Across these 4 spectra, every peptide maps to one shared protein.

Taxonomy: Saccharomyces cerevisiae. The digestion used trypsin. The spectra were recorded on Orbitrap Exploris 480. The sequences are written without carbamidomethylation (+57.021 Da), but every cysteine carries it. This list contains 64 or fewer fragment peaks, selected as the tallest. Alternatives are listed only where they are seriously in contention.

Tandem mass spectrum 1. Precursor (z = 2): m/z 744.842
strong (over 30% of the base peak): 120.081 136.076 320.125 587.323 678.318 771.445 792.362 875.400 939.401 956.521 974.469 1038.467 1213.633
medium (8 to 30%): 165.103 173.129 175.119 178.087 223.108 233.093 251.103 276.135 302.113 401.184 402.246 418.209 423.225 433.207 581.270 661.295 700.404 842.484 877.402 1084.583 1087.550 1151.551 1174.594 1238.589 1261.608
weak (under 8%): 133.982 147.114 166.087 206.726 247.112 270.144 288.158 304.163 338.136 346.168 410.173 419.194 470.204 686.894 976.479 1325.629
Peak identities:
175.119,y1 +R
304.163,y2 +E
418.209,y3 +N
581.270,y4 +Y
678.318,y5 +P
792.362,y6 +N
939.401,y7 +M(ox)
470.204,y7++
1038.467,y8 +V
1151.551,y9 +I
1238.589,y10 +S
1325.629,y11 +S
251.103,b2 +YS
338.136,b3 +S
401.184,y3-NH3
661.295,y5-NH3
875.400,y7-CH4SO
974.469,y8-CH4SO
1087.550,y9-CH4SO
1174.594,y10-CH4SO
233.093,b2-H2O
320.125,b3-H2O
433.207,b4-H2O
223.108,a2
247.112,internal VM(ox)
270.144,internal SSI-H2O
288.158,internal SSI
136.076,Imm-Y
Interpretation: YSSIVM(ox)NPYNER
Est. probability: 99%

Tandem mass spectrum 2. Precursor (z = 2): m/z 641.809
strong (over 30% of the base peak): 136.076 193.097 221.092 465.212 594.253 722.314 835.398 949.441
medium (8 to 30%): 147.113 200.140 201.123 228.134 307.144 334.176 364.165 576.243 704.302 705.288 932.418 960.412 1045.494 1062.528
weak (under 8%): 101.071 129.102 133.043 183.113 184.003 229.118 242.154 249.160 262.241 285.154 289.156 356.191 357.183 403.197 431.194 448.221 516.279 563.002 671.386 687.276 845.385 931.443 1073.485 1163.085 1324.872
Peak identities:
147.113,y1 +K
307.144,y2 +C
364.165,y3 +G
465.212,y4 +T
594.253,y5 +E
722.314,y6 +Q
835.398,y7 +L
949.441,y8 +N
1062.528,y9 +I
221.092,b2 +GY
334.176,b3 +I
448.221,b4 +N
129.102,y1-H2O
576.243,y5-H2O
704.302,y6-H2O
705.288,y6-NH3
932.418,y8-NH3
1045.494,y9-NH3
431.194,b4-NH3
193.097,a2
200.140,internal IN-CO
228.134,internal IN
356.191,internal NLQ
101.071,Imm-Q
133.043,Imm-C(cam)
136.076,Imm-Y
Interpretation: GYINLQETGCK
Est. probability: 99%

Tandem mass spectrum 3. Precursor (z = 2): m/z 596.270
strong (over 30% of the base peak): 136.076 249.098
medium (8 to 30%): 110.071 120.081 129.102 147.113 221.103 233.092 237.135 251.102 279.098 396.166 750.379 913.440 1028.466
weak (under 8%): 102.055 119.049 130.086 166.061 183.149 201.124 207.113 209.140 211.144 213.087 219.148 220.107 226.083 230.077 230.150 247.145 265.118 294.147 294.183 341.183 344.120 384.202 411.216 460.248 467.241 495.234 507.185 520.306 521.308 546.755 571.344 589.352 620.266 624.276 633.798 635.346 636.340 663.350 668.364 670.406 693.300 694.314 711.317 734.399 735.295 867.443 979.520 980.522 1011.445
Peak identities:
147.113,y1 +K
294.183,y2 +F
521.308,y4 +NI
636.340,y5 +D
750.379,y6 +N
913.440,y7 +Y
1028.466,y8 +D
279.098,b2 +YD
129.102,y1-H2O
130.086,y1-NH3
1011.445,y8-NH3
251.102,a2
230.077,internal ND
344.120,internal NDN
507.185,internal YNDN
120.081,Imm-F
136.076,Imm-Y
Interpretation: YDYNDNIFK
Est. probability: 99%

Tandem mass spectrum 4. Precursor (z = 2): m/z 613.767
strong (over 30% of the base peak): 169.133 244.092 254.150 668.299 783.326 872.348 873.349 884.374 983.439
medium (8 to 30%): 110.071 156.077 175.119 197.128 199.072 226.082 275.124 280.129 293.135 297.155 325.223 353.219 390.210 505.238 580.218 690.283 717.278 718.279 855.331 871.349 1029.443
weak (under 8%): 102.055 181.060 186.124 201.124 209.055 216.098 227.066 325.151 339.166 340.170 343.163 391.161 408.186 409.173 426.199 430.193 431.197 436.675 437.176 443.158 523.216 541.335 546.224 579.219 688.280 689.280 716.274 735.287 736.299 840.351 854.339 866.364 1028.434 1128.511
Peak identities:
175.119,y1 +R
390.210,y3 +SQ
505.238,y4 +D
668.299,y5 +Y
783.326,y6 +D
884.374,y7 +T
983.439,y8 +V
244.092,b2 +EN
343.163,b3 +V
866.364,y7-H2O
226.082,b2-H2O
227.066,b2-NH3
325.151,b3-H2O
426.199,b4-H2O
102.055,a1
216.098,a2
201.124,internal VT
430.193,internal NVTD
Interpretation: ENVTDYDSQR
Est. probability: 99%

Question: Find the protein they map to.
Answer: COX3 mRNA-specific translational activator PET494 (PET494, P07390).

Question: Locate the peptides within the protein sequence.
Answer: ENVTDYDSQR (181-190), YSSIVMNPYNER (355-366), GYINLQETGCK (397-407), YDYNDNIFK (408-416).

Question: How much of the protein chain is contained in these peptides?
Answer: The peptides include 42 of the 489 residues of the protein (9%).